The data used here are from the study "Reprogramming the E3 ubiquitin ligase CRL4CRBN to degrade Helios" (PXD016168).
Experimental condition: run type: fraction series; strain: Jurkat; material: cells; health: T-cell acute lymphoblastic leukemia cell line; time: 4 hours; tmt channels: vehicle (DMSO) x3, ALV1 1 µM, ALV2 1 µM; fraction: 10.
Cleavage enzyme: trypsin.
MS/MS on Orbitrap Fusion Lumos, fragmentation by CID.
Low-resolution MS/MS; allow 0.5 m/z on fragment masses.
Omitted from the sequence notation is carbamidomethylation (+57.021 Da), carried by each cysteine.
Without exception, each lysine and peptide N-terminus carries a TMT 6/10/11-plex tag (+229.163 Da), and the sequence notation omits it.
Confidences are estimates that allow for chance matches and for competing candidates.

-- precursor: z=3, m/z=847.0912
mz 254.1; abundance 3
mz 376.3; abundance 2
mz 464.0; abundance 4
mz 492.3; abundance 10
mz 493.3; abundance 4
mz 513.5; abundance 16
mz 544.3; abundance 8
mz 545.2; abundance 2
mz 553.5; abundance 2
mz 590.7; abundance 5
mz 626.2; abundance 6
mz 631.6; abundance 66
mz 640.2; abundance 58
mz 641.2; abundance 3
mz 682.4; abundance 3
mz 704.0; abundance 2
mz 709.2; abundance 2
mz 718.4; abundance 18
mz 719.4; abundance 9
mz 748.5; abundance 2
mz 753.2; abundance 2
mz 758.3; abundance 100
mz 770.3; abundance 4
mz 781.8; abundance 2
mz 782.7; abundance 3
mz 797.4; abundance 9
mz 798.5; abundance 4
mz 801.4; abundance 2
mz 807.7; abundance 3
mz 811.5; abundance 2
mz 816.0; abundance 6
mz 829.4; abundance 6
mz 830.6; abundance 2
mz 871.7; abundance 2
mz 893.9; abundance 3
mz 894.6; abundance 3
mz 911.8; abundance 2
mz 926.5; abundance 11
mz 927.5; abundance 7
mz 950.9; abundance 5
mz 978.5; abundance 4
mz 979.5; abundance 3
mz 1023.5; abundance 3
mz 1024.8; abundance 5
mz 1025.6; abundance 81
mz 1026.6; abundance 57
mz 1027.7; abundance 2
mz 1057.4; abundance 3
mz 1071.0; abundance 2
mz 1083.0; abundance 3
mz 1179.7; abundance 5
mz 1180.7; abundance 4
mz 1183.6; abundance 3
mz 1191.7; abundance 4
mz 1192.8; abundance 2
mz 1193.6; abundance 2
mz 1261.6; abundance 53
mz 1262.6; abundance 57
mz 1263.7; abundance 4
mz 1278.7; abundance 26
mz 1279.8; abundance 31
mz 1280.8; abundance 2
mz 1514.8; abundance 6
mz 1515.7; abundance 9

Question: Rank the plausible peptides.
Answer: IPLEDEVPGVPGEMEPEPGYR 0.99

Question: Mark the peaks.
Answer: 492.3 y4; 718.4 y6; 978.5 y8; 1261.6 y11; 631.6 y11 2+; 1514.8 y14; 758.3 y14 2+; 807.7 y15 2+; 553.5 b3; 682.4 b4; 797.4 b5; 926.5 b6; 1025.6 b7; 513.5 b7 2+; 1179.7 b9; 1278.7 b10; 640.2 b10 2+; 1024.8 b17 2+; 829.4 y7-H2O; 493.3 y4 isotope; 719.4 y6 isotope; 830.6 y7-H2O isotope; 927.5 b6 isotope; 979.5 y8 isotope; 1026.6 b7 isotope; 1180.7 b9 isotope

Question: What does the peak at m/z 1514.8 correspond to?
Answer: You are looking at y14 at m/z 1514.8, which corresponds to the last 14 residues (PGVPGEMEPEPGYR), charge 1+.

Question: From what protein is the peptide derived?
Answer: Chromodomain-helicase-DNA-binding protein 3 (CHD3, Q12873), residues 1615 to 1635.